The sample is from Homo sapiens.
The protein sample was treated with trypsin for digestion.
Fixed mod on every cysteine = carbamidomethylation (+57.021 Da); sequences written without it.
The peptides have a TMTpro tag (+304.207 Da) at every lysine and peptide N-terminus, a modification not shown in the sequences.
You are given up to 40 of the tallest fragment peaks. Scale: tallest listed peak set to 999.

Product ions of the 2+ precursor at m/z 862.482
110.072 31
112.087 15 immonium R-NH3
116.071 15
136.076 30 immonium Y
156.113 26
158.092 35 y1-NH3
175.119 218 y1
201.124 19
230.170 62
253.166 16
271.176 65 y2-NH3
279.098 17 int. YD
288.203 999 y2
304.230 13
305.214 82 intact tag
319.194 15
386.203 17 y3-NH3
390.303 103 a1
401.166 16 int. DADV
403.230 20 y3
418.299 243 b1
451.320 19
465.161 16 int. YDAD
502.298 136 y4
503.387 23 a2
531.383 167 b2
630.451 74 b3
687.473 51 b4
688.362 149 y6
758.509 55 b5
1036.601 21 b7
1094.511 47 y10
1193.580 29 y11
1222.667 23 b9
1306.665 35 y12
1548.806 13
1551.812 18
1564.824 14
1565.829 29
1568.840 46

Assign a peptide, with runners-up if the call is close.
1) LLVGAYDADVDIR | 0.99